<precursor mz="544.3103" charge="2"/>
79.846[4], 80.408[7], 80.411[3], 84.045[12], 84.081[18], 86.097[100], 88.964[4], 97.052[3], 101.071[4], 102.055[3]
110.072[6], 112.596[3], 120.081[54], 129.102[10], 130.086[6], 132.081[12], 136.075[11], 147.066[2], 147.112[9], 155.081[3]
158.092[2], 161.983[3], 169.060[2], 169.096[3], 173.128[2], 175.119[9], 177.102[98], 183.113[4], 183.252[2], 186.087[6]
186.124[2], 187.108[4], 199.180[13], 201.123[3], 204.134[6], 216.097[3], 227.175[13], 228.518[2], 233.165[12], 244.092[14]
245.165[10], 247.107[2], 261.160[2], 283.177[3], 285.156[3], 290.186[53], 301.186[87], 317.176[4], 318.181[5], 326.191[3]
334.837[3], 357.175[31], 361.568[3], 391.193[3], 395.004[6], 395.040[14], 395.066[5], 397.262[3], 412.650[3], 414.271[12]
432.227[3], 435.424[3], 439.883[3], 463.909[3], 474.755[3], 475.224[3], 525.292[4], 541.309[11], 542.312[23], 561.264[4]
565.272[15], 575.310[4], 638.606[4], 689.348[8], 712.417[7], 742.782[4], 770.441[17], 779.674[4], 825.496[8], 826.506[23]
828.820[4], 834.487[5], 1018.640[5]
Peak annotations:
mz,ion
147.112,y1
204.134,y2
301.186,y3
414.271,y4
770.441,y7
318.181,b2
432.227,b3
561.264,b4
129.102,y1-H2O
130.086,y1-NH3
186.124,y2-H2O
187.108,y2-NH3
283.177,y3-H2O
177.102,a1
290.186,a2
155.081,internal PG
199.180,internal IL-CO
216.097,internal NE-CO
227.175,internal IL
244.092,internal NE
357.175,internal INE
84.045,imm E-H2O
84.081,imm K-NH3
86.097,imm L/I
102.055,imm E
120.081,imm F
Putative peptide: (+57.02)-FINEILPGK - 0.75

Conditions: Sample origin: Schistosoma mansoni. Sample conditions: material: esophageal fragment of adult worm; time: adult, 45 days after mouse infection. Enzyme: trypsin. These spectra were measured on Q Exactive HF.